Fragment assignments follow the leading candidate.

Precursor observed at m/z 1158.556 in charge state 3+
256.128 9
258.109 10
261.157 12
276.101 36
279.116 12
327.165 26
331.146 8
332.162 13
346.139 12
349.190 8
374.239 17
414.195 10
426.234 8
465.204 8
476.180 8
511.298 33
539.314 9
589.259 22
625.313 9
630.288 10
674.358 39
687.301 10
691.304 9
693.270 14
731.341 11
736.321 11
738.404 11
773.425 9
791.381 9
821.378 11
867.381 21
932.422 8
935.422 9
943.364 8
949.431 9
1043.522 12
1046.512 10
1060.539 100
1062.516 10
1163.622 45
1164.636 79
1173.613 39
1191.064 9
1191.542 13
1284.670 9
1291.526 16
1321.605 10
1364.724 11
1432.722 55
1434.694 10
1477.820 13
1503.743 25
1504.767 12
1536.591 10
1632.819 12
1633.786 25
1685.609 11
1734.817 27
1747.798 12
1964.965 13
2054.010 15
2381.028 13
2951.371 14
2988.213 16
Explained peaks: 374.239 = y_3 +NLK | 511.298 = y_4 +H | 674.358 = y_5 +Y | 773.425 = y_6 +V | 1060.539 = y_9 +GTE | 1173.613 = y_10 +I | 1432.722 = y_12 +MQ | 1503.743 = y_13 +A | 1632.819 = y_14 +E | 1191.064 = y_22²⁺ | 332.162 = b_3 +LAM(+15.99) | 589.259 = b_5 +QE | 736.321 = b_6 +F | 867.381 = b_7 +M | 1043.522 = y_9-NH3 | 1284.670 = y_11-NH3 | 1434.694 = y_26-NH3²⁺ | 256.128 = internal PTG | 327.165 = internal PTGA | 414.195 = internal PTGAS | 476.180 = internal AM(+15.99)QE
Hits: {"LAM(+15.99)QEFMILPTGASSFTEAMQIGTEVYHNLK": "fairly high"}
Formula: C154H241N37O48S3
Theoretical neutral mass: 3472.6717 Da
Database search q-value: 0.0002
Residues the ladder does not order: L1-M3, Q4-E5, P10-T17, M20-Q21, G23-E25, N29-K31

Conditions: Organism of origin: Schistosoma mansoni. Conditions of this sample: material: male posterior third (back end); time: adult, 45 days after mouse infection; sex: male. Digestion enzyme: trypsin.